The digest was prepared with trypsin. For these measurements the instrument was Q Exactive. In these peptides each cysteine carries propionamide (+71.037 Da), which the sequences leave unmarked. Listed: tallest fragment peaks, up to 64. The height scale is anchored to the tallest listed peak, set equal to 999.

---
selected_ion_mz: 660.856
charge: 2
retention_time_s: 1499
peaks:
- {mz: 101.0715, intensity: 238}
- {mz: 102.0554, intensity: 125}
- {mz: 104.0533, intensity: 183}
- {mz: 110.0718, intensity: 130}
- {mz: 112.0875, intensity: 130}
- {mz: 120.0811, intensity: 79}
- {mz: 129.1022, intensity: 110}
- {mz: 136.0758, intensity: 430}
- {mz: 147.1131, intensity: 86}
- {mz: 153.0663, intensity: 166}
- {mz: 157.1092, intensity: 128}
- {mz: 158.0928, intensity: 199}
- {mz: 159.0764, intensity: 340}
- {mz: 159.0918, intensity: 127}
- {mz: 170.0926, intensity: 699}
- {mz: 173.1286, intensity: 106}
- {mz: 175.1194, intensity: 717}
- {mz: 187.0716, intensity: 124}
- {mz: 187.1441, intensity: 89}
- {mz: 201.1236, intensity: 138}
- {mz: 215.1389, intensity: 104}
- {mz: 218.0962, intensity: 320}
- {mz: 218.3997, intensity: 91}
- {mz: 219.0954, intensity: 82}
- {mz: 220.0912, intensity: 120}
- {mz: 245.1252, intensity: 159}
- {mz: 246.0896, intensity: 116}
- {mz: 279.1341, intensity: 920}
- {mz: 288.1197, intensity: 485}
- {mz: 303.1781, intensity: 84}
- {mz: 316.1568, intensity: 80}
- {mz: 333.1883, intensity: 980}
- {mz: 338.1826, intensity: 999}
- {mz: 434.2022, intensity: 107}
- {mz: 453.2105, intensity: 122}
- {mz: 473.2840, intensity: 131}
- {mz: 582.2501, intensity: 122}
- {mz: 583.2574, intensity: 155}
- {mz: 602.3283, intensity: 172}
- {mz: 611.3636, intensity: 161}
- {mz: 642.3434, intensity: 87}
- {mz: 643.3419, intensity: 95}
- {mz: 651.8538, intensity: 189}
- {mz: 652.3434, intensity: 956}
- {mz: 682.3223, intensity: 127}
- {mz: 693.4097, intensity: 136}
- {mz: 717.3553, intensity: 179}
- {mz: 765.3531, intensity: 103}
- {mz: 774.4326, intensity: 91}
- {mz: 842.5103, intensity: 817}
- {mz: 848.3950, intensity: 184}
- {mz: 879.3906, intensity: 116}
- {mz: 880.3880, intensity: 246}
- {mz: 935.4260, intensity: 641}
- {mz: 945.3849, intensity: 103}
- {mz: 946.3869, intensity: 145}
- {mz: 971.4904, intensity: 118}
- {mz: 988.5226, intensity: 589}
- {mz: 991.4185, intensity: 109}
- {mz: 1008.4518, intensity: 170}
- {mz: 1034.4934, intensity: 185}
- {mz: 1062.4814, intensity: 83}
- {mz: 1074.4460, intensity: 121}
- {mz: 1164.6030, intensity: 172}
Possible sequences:
1. RGGVIQYVDASR | 90%
Mods: none | Chemical formula: C56H93N19O18 | Bonds covered: 5 of 11 | Measured neutral mass: 1319.697 Da
Matched peaks:
175.1194,y(1)
333.1883,y(3)
1164.6030,y(11)
611.3636,b(6)
774.4326,b(7)
988.5226,b(9)
157.1092,y(1)-H2O
158.0928,y(1)-NH3
245.1252,y(2)-NH3
971.4904,b(9)-NH3
651.8538,p-H2O^2+
652.3434,p-NH3^2+
101.0715,immonium Q
112.0875,immonium R-NH3
136.0758,immonium Y
Likely co-fragmented peptide: TGEVSMDEGIAGR (2+, m/z 661.31): b(2) 159.0764, b(3) 288.1197, y(3) 303.1781, y(5) 473.2840, y(6) 602.3283, y(7) 717.3553, y(8) 848.3950, y(9) 935.4260, y(10) 1034.4934